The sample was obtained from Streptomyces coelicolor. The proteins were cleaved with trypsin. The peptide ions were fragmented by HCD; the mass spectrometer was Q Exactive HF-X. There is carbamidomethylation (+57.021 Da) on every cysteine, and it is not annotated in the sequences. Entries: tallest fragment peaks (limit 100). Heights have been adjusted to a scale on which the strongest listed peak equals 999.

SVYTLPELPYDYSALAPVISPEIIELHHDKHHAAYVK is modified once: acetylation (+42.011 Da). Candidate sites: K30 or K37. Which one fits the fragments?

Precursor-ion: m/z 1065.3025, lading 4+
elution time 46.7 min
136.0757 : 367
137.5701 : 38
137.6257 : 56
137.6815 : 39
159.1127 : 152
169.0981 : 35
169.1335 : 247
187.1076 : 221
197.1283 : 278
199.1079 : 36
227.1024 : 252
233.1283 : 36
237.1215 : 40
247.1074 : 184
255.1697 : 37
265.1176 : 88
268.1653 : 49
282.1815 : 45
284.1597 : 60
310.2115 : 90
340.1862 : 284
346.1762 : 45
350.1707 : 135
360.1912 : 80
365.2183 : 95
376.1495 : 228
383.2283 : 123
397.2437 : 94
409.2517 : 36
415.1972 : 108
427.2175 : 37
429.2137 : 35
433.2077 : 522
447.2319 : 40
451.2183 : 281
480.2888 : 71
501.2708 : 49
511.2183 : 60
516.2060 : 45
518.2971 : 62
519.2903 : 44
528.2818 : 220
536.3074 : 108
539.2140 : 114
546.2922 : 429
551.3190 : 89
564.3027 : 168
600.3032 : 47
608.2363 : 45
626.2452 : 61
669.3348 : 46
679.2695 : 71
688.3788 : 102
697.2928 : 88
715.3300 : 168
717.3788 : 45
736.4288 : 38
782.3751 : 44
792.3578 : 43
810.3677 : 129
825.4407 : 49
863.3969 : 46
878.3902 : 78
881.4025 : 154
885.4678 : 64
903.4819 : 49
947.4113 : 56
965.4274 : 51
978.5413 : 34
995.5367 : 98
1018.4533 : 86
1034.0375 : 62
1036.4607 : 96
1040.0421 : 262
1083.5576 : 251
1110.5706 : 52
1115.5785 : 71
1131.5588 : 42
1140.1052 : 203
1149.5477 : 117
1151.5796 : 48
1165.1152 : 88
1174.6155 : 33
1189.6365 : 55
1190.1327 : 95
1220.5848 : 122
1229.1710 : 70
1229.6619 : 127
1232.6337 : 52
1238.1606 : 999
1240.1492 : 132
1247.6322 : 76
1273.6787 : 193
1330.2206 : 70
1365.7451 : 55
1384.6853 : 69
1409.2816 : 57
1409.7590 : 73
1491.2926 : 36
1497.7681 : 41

The answer is K30, corresponding to SVYTLPELPYDYSALAPVISPEIIELHHDK(+42.01)HHAAYVK. When tested against y5+ at 551.3190, y6+ at 688.3788 and y7+ at 825.4407, the placement at K30 holds and the placement at K37 does not.

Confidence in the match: 99%
Assigned peaks: 551.3190 [y5+], 688.3788 [y6+ +H], 825.4407 [y7+ +H], 995.5367 [y8+ +K(+42.01)], 1110.5706 [y9+ +D], 1247.6322 [y10+ +H], 1384.6853 [y11+ +H], 1497.7681 [y12+ +L], 1040.0421 [y17++], 1083.5576 [y18++ +S], 1140.1052 [y19++ +I], 1189.6365 [y20++ +V], 1238.1606 [y21++ +P], 1273.6787 [y22++ +A], 1330.2206 [y23++ +L], 1365.7451 [y24++ +A], 187.1076 [b2+ +SV], 350.1707 [b3+ +Y], 451.2183 [b4+ +T], 564.3027 [b5+ +L], 903.4819 [b8+ +PEL], 169.0981 [b2-H2O+], 433.2077 [b4-H2O+], 546.2922 [b5-H2O+], 885.4678 [b8-H2O+], 159.1127 [a2+], 536.3074 [a5+], 169.1335 [internal-PV-CO], 197.1283 [internal-PV], 199.1079 [internal-PE-CO], 227.1024 [internal-PE], 237.1215 [internal-YT-CO], 247.1074 [internal-YT-H2O], 265.1176 [internal-YT], 268.1653 [internal-APV], 282.1815 [internal-LAP], 310.2115 [internal-PVI], 340.1862 [internal-LPE], 376.1495 [internal-PYD], 397.2437 [internal-PVIS], 427.2175 [internal-ISPE], 539.2140 [internal-PYDY], 600.3032 [internal-PELPY], 626.2452 [internal-PYDYS], 715.3300 [internal-PELPYD], 136.0757 [Y immonium], 1190.1327 [y20++ iso1]